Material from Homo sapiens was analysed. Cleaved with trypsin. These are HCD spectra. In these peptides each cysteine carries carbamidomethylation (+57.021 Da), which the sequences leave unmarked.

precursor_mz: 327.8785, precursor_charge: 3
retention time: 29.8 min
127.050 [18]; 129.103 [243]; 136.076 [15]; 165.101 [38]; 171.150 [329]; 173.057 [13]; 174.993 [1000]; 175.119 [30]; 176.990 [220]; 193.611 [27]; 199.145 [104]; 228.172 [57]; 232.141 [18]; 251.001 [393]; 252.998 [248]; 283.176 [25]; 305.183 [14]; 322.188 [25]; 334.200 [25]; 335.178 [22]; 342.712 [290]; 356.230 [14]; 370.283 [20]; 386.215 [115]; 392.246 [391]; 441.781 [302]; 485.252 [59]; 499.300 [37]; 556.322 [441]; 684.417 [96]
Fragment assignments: 165.101 -> y3^2; 171.150 -> a2; 175.119 -> y1; 193.611 -> y4^2; 199.145 -> b2; 228.172 -> internal VK; 232.141 -> y2; 334.200 -> y7-NH3^2; 342.712 -> y7^2; 356.230 -> internal KGLG; 386.215 -> y4; 392.246 -> y8^2; 441.781 -> y9^2; 499.300 -> y5; 556.322 -> y6; 684.417 -> y7
Proposed sequence: VVVKGLGPGR
Match confidence: secure
Elemental formula: C44H80N14O11 | Mass error: +0.6 ppm | Protein's organism: Homo sapiens | Precursor neutral mass: 980.614 Da